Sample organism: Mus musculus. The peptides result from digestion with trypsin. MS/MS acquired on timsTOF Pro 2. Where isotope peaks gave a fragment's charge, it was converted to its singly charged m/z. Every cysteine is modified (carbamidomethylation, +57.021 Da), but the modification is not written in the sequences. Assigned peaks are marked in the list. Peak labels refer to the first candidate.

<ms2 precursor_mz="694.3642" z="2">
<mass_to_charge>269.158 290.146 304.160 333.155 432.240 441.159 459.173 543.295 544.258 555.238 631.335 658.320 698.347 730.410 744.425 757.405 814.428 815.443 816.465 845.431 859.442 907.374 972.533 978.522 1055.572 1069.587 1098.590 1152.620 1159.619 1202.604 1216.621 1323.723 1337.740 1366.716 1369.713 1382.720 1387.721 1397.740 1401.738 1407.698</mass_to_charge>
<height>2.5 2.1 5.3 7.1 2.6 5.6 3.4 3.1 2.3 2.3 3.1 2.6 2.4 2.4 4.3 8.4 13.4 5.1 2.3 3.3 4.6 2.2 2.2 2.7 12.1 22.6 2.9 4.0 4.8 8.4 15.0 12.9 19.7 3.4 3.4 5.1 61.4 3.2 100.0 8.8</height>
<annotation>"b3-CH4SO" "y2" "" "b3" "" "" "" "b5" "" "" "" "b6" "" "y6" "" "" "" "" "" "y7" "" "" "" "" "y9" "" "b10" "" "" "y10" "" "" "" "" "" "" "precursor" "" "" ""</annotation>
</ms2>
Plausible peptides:
1. GKM(+15.99)PIDLVIDDR	high, 90%
Theoretical neutral mass: 1386.7177 Da; Error: -2.8 ppm; Explained intensity: 28%; Bonds covered: 5 of 11; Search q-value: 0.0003; Source protein: Homeobox protein Meis1 (Meis1, Q60954); Protein's organism: Mus musculus; Measured neutral mass: 1386.714 Da; Residues whose order the peaks leave open: G1-K2, P4-I5, L7-D10, D11-R12